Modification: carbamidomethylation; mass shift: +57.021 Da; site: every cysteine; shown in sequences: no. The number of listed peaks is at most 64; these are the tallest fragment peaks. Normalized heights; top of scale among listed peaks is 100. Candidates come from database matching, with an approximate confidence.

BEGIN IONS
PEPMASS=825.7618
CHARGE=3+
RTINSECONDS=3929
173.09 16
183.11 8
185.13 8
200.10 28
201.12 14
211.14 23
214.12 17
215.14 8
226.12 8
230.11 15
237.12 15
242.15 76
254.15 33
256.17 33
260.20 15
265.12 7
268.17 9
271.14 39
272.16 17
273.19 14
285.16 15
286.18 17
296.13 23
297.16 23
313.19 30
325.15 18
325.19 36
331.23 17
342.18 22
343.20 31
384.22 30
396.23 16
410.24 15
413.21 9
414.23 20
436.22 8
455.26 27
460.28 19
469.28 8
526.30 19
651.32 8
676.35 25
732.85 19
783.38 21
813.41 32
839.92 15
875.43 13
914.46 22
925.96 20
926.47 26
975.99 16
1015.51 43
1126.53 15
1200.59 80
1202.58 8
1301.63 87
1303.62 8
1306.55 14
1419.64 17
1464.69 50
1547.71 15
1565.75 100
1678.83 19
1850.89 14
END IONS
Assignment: AAIQAAVTAITYTGQTTHTDEAIK
Reliability: 99%
Competing matches: none in contention
Molecular formula: C107H175N29O38; Precursor mass error: -0.7 ppm; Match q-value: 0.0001; From protein: Uncharacterized protein (DPMN_176532, A0A9D4E9N2); Location: 364-387; Order not fixed by the main ion series: A1-I3, T8-A9, G14-Q15, T19-D20, I23-K24
Peak labels: 173.09 [TA internal], 183.11 [VT-H2O internal], 185.13 [AI internal], 200.10 [QA internal], 201.12 [VT internal], 215.14 [IT internal], 230.11 [QT internal], 237.12 [TY-CO internal], 242.15 [IQ internal], 254.15 [AVT-H2O internal], 256.17 [b3+], 260.20 [y2+], 265.12 [TY internal], 268.17 [TAI-H2O internal], 271.14 [QAA internal], 272.16 [AVT internal], 286.18 [TAI internal], 313.19 [AIQ internal], 331.23 [y3+], 343.20 [AAVT internal], 384.22 [b4+], 455.26 [b5+], 460.28 [y4+], 526.30 [b6+], 651.32 [y12++], 676.35 [y6+], 732.85 [y13++], 783.38 [y14++], 813.41 [y7+], 839.92 [y15++], 914.46 [y8+], 925.96 [y17++], 1015.51 [y9+], 1126.53 [y10-NH3+], 1200.59 [y11+], 1301.63 [y12+], 1464.69 [y13+], 1565.75 [y14+], 1678.83 [y15+]

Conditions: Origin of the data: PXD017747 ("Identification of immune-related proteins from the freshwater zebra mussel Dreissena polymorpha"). The analysed material came from Dreissena polymorpha. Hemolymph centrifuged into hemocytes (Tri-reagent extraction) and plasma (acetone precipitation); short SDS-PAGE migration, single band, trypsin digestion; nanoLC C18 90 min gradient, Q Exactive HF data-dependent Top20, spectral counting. The digest was prepared with trypsin. Spectra were acquired on Q Exactive HF.